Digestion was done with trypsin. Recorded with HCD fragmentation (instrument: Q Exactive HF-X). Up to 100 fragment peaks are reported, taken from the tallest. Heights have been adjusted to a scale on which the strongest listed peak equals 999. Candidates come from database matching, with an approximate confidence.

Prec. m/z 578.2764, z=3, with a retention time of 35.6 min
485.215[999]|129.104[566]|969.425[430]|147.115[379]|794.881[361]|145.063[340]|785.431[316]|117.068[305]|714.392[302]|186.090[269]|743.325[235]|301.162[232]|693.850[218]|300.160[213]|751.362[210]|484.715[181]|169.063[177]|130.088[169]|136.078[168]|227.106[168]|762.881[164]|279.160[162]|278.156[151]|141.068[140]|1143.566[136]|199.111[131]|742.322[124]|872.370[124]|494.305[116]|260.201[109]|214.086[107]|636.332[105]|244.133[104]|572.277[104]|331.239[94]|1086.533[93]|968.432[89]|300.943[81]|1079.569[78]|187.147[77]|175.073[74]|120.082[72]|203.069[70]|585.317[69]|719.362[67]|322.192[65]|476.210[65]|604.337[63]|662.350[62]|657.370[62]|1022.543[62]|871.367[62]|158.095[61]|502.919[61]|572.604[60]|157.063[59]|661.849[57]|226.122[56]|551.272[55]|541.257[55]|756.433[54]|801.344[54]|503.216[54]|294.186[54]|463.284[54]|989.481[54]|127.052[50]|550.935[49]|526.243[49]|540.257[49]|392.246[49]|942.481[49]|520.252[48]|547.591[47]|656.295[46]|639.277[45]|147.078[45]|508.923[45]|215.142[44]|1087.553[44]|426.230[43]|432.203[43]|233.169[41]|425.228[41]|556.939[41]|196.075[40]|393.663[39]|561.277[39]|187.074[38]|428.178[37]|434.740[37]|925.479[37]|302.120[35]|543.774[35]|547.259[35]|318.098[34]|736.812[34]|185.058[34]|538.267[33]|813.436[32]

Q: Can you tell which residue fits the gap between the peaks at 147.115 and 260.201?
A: The match is leucine or isoleucine (L/I): gap 113.086, residue mass 113.084.

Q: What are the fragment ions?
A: {"y1": 147.115, "y2": 260.201, "y3": 331.239, "y4": 494.305, "y5": 657.370, "y6": 714.392, "y7": 785.431, "y9": 989.481, "y10++": 543.774, "y11": 1143.566, "y12++": 636.332, "y13++": 693.850, "y14++": 751.362, "y15++": 794.881, "b2": 145.063, "b9": 801.344, "y1-H2O": 129.104, "y1-NH3": 130.088, "y10-CH4SO": 1022.543, "y11-CH4SO": 1079.569, "y12-CH4SO++": 604.337, "y13-CH4SO++": 661.849, "y14-CH4SO++": 719.362, "y15-CH4SO++": 762.881, "b2-H2O": 127.052, "b3-H2O": 214.086, "a2": 117.068, "prec-CH4SO+++": 556.939, "prec-NH3+++": 572.604, "int PGM(+15.99)": 302.120, "int SDD": 318.098, "immonium Y": 136.078, "y13-CH4SO++ M+1": 662.350}

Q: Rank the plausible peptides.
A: GSSDDKGPGM(+15.99)AGYYALK - 0.99